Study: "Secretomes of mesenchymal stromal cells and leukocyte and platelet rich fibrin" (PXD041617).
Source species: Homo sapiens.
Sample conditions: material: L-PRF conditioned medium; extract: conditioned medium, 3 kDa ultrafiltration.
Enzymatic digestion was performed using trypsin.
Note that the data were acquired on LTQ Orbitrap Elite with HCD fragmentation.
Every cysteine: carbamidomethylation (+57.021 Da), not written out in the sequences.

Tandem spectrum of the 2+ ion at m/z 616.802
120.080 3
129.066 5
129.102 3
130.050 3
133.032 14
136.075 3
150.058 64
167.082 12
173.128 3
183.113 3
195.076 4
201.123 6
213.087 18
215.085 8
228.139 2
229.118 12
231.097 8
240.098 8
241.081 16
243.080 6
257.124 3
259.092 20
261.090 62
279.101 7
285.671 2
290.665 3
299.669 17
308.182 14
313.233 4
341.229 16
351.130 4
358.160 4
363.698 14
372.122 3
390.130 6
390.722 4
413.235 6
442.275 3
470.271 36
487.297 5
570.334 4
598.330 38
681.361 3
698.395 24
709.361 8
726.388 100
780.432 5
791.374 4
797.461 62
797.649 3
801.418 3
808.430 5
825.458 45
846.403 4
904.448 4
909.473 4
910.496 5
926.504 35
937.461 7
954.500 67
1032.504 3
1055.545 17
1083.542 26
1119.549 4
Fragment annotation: y1 = 150.06 | y2 = 279.10 | b3 = 341.23 | b4 = 470.27 | b5 = 598.33 | b5^2 = 299.67 | b6 = 726.39 | b6^2 = 363.70 | b7 = 825.46 | b7^2 = 413.24 | b8 = 954.50 | b9 = 1083.54 | y2-H2O = 261.09 | y3-H2O = 390.13 | b5-H2O^2 = 290.67 | b6-NH3 = 709.36 | b7-NH3 = 808.43 | a3 = 313.23 | a4 = 442.28 | a5 = 570.33 | a6 = 698.40 | a7 = 797.46 | a8 = 926.50 | a9 = 1055.55 | int(VE-CO) = 201.12 | int(VE) = 229.12 | int(EE-CO) = 231.10 | int(EE-H2O) = 241.08 | int(QQ) = 257.12 | int(EE) = 259.09 | int(VEE) = 358.16
Rank 1: RALEQQVEEM
How sure: 0.99
Chemical formula: C50H85N15O19S; Explained intensity: 81%; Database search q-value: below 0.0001; Cleavage: one end was not made by the enzyme